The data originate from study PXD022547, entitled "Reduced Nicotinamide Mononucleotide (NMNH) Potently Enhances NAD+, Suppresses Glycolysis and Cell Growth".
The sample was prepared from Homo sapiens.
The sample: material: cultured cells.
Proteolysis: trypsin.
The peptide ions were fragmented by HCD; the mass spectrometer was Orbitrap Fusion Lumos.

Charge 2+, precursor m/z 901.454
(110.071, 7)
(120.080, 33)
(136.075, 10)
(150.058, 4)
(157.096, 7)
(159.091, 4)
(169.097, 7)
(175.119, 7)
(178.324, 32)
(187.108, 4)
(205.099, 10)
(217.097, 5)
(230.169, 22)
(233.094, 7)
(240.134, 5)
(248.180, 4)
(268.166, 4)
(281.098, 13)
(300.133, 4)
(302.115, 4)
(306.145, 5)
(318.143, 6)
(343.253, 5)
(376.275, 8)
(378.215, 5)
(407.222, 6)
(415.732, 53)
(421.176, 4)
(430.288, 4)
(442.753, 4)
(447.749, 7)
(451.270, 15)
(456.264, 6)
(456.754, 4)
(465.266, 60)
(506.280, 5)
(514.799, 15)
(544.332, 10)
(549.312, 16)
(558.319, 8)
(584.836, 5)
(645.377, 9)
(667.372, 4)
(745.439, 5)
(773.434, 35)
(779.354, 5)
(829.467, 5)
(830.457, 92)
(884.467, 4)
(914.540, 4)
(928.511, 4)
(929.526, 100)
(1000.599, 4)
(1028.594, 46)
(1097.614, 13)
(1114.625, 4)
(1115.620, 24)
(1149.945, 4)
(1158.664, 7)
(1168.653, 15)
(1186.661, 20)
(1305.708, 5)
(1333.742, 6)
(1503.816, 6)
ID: (+229.16)-LSNTQGVVSAFSTMM, probability 99%
Mods: a TMT 6/10/11-plex tag on the N-terminus
Molecular formula: C74[13C]4H129N18[15N]O25S2
Theoretical neutral mass: 1800.8953 Da
Intensity explained: 59%
Bonds covered: 13 of 14
Protein: ATP synthase peripheral stalk subunit OSCP, mitochondrial (ATP5PO, P48047)
Position in protein: 118-132
Fragment matches: imm. F at 120.080, y1 at 150.058, int(GV) at 157.096, int(VS-H2O) at 169.097, int(VS) at 187.108, int(TM-CO) at 205.099, tag ion at 230.169, int(TM) at 233.094, y2 at 281.098, int(SAF) at 306.145, b1 at 343.253, b2 at 430.288, b3 at 544.332, b4 at 645.377, a5 at 745.439, b5 at 773.434, b6 at 830.457, b7 at 929.526, a8 at 1000.599, b8 at 1028.594, b9-H2O at 1097.614, b9 at 1115.620, a10 at 1158.664, b10-H2O at 1168.653, b10 at 1186.661, b11 at 1333.742, b13-H2O at 1503.816